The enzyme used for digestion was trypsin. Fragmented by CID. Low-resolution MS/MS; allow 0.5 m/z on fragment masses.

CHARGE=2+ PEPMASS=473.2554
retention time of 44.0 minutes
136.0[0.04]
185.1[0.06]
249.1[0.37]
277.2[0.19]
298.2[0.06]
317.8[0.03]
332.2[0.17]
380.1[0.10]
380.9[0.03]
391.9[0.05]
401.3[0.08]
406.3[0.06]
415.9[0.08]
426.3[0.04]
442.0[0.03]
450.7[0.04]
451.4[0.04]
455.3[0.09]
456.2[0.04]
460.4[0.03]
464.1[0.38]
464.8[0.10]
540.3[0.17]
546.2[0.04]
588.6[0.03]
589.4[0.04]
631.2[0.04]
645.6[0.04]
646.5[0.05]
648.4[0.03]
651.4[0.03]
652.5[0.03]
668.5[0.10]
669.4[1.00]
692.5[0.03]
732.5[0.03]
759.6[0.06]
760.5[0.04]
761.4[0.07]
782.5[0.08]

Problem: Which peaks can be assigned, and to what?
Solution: 185.1 = y1 +R(+10), 298.2 = y2 +I, 426.3 = y3 +Q, 540.3 = y4 +N, 669.4 = y5 +E, 782.5 = y6 +L, 391.9 = y6++, 277.2 = b2 +YL, 406.3 = b3 +E, 648.4 = b5 +NQ, 761.4 = b6 +I, 651.4 = y5-H2O, 652.5 = y5-NH3, 249.1 = a2, 464.1 = precursor-H2O++

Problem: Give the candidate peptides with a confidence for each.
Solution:
* YLENQIR(+10) [very high, 99%]

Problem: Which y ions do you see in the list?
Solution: y1, y2, y3, y4, y5 and y6.